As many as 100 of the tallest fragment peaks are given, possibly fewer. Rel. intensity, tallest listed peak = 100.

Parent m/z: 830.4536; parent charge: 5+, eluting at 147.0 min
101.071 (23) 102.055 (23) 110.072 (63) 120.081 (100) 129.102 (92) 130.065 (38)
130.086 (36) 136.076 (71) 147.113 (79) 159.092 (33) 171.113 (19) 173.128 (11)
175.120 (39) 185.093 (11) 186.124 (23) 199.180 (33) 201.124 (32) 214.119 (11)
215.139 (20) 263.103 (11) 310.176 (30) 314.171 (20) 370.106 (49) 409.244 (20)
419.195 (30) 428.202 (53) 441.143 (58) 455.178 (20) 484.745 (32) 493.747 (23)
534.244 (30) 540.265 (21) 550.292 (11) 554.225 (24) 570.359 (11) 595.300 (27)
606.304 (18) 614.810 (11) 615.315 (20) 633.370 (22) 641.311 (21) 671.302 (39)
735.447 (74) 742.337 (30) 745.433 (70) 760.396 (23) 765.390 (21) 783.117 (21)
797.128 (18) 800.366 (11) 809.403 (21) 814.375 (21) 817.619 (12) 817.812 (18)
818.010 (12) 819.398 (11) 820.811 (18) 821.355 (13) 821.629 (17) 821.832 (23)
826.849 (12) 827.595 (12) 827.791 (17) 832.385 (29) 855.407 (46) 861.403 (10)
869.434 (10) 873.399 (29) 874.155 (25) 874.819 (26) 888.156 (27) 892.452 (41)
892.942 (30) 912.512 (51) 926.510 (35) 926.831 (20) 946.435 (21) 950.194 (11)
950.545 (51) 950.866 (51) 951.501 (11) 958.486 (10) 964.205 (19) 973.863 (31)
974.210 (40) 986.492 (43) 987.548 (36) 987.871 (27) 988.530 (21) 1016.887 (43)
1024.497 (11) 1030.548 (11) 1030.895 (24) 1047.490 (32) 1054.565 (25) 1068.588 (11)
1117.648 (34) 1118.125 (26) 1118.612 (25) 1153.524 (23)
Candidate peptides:
  (ac)-KDGNASGTTLLEALDC(cam)ILPPTRPTDKPLRLPLQDVYK, 0.90
Mods: acetylation on the N-terminus and carbamidomethylation on C16 | Monoisotopic mass: 4147.1987 Da | Precursor error: +7.9 ppm | Bonds covered: 14 of 36 | Measured neutral mass: 4147.232 Da | Residues whose order the peaks leave open: D2-L10, P19-D25, K26-D34
Explained peaks: {"147.113": "y1", "310.176": "y2", "409.244": "y3", "735.447": "y12²⁺", "1117.648": "y19²⁺", "745.433": "y19³⁺", "783.117": "y20³⁺", "820.811": "y21³⁺", "874.155": "y22³⁺", "912.512": "y23³⁺", "950.194": "y24³⁺", "973.863": "y25³⁺", "1016.887": "y26³⁺", "1054.565": "y27³⁺", "171.113": "b1", "615.315": "b12²⁺", "129.102": "y1-H2O", "130.086": "y1-NH3", "606.304": "b12-H2O²⁺", "826.849": "p-H2O⁵⁺", "314.171": "int. LEA", "101.071": "immonium Q", "102.055": "immonium E", "136.076": "immonium Y"}

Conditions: The sample was obtained from Homo sapiens. Sample conditions: strain: primary erythroid progenitor (CFU-E) cells; material: whole cell lysate; clinical group: healthy donor; treatment: unstimulated, growth factor deprived; method: label-free LC-MS/MS, Q Exactive. The peptides result from digestion with trypsin. The fragments were produced by HCD.